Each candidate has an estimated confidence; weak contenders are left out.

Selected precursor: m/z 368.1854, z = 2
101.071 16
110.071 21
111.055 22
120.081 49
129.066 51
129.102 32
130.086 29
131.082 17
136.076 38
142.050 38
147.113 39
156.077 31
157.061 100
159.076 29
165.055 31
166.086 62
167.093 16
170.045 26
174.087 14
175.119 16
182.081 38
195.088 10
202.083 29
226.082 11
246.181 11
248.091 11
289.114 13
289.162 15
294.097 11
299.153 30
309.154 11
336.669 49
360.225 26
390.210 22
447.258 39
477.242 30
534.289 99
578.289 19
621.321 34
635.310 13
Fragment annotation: y1-H2O at 129.10; y1-NH3 at 130.09; y1 at 147.11; a2 at 174.09; b2 at 202.08; y2 at 246.18; b3 at 289.11; y4 at 360.23; y5 at 447.26; y6 at 534.29; y7 at 621.32
Match: (cam)-GSSSGGVK
Posterior probability: 0.85
Modified residues: carbamidomethylation on the N-terminus | Theoretical neutral mass: 734.3559 Da | Mass error: +0.5 ppm | Explained intensity: 30% | Cleavages seen: 6 of 7 | Protein: Keratin, type II cytoskeletal 1 (KRT1, P04264) | Species: Homo sapiens | Measured neutral mass: 734.356 Da

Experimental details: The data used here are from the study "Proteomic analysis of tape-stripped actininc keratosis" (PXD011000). Sample source (organism): Homo sapiens. The study evaluates tape stripping of the stratum corneum as a non-invasive way to profile the skin proteome in actinic keratosis. Tape strips from lesional and normal skin of five patients were analysed by label-free LC-MS/MS, each in two technical replicate injections. Recorded for this sample: material: skin stratum corneum (tape strip); clinical group: actinic keratosis lesion. The peptides result from digestion with trypsin. Acquisition: HCD on Q Exactive.